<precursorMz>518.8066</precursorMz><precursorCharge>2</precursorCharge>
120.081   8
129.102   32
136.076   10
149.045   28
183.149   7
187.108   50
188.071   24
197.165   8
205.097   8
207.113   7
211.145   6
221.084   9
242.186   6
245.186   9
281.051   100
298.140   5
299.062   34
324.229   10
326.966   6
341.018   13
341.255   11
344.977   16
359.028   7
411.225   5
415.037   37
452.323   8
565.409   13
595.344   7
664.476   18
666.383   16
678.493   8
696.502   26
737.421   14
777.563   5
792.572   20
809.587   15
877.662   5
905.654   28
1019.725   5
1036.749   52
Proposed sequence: APAELLAALPA [90%]
Formula: C48H81N11O14; Monoisotopic mass: 1035.5964 Da; Error: +2.1 ppm; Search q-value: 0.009; Species: Homo sapiens; Stretches of unproven order: A1-L6, P10-A11
Fragment matches: 187.108 is y(2), 595.344 is b(6), 666.383 is b(7), 737.421 is b(8)
Probably co-isolated: KVLPLLKII, 2+, precursor 518.88. Ions: 245.186 is y(2), 341.255 is b(3), 664.476 is b(6), 696.502 is y(6), 792.572 is b(7), 809.587 is y(7), 905.654 is b(8)

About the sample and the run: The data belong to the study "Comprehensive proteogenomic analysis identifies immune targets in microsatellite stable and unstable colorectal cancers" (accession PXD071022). The sample material stems from Homo sapiens. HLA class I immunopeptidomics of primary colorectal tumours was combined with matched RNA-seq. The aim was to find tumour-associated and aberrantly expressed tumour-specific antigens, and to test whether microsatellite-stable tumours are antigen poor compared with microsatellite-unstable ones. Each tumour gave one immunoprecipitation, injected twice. Sample details: material: primary tumor tissue (colon); clinical group: colorectal adenocarcinoma; extract: HLA class I peptides (W6/32 immunoprecipitation). Undigested sample; no protease applied. Mass spectrometer: Orbitrap Ascend.